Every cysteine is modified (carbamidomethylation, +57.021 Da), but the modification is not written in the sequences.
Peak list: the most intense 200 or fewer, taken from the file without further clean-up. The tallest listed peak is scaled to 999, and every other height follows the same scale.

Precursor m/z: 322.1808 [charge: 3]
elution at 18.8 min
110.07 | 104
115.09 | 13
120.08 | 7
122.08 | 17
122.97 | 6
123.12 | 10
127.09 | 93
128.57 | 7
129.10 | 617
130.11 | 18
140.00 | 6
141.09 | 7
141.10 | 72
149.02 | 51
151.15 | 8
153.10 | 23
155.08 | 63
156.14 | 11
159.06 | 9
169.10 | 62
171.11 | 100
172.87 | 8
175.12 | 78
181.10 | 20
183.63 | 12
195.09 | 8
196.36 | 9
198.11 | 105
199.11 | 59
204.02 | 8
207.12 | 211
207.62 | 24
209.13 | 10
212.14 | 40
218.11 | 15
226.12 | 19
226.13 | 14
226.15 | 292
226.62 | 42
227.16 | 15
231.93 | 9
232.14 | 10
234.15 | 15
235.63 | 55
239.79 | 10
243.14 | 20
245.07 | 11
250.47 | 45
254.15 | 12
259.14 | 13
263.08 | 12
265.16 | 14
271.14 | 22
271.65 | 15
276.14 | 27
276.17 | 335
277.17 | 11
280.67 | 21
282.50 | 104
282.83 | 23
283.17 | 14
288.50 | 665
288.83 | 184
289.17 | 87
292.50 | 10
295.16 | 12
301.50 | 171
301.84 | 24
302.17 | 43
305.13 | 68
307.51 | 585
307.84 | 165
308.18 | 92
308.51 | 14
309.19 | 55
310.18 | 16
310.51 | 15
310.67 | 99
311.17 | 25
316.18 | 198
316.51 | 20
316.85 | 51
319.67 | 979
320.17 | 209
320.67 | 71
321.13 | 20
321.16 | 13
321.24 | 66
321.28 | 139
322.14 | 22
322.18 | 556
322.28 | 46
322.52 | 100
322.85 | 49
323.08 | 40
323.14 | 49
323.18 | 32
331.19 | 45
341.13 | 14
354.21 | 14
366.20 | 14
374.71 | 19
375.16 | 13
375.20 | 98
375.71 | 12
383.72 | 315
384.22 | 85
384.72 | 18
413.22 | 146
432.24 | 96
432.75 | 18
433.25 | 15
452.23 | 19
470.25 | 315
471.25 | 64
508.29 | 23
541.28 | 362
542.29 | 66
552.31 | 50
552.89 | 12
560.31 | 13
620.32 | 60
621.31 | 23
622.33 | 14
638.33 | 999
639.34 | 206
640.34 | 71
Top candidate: TPKPAGHTR
Match confidence: 0.99
Alternatives: n/a
Formula: C41H69N15O12
Error: -4.6 ppm
Bonds covered: 8 of 8
Source protein: Metallophosphoesterase MPPED2 (MPPED2, Q15777)
Observed mass: 963.521 Da
Residues the ladder does not order: none
Peak assignments: 175.12 [y1]; 276.17 [y2]; 413.22 [y3]; 207.12 [y3²⁺]; 470.25 [y4]; 235.63 [y4²⁺]; 541.28 [y5]; 271.14 [y5²⁺]; 638.33 [y6]; 319.67 [y6²⁺]; 383.72 [y7²⁺]; 432.24 [y8²⁺]; 288.50 [y8³⁺]; 199.11 [b2]; 552.31 [b6]; 259.14 [y2-NH3]; 198.11 [y3-H2O²⁺]; 452.23 [y4-H2O]; 226.62 [y4-H2O²⁺]; 620.32 [y6-H2O]; 621.31 [y6-NH3]; 310.67 [y6-H2O²⁺]; 374.71 [y7-H2O²⁺]; 375.20 [y7-NH3²⁺]; 181.10 [b2-H2O]; 310.18 [b3-NH3]; 171.11 [a2]; 316.18 [prec-H2O³⁺]; 322.18 [prec³⁺]; 141.10 [int PA-CO]; 169.10 [int PA]; 195.09 [int GH]; 226.12 [int PAG]; 226.15 [int PK]; 354.21 [int KPAG]; 110.07 [imm H]; 207.62 [y3²⁺ 13C]; 227.16 [int PK 13C]; 271.65 [y5²⁺ 13C]; 277.17 [y2 13C]; 288.83 [y8³⁺ 13C]; 289.17 [y8³⁺ 13C2]; 311.17 [y6-H2O²⁺ 13C]; 316.51 [prec-H2O³⁺ 13C]; 320.17 [y6²⁺ 13C]; 320.67 [y6²⁺ 13C2]; 322.52 [prec³⁺ 13C]; 322.85 [prec³⁺ 13C2]; 375.71 [y7-NH3²⁺ 13C]; 384.22 [y7²⁺ 13C]; 384.72 [y7²⁺ 13C2]; 432.75 [y8²⁺ 13C]; 433.25 [y8²⁺ 13C2]; 471.25 [y4 13C]; 542.29 [y5 13C]; 639.34 [y6 13C]; 640.34 [y6 13C2]

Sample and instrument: Sample species: Homo sapiens. The experiment used HCD for fragmentation.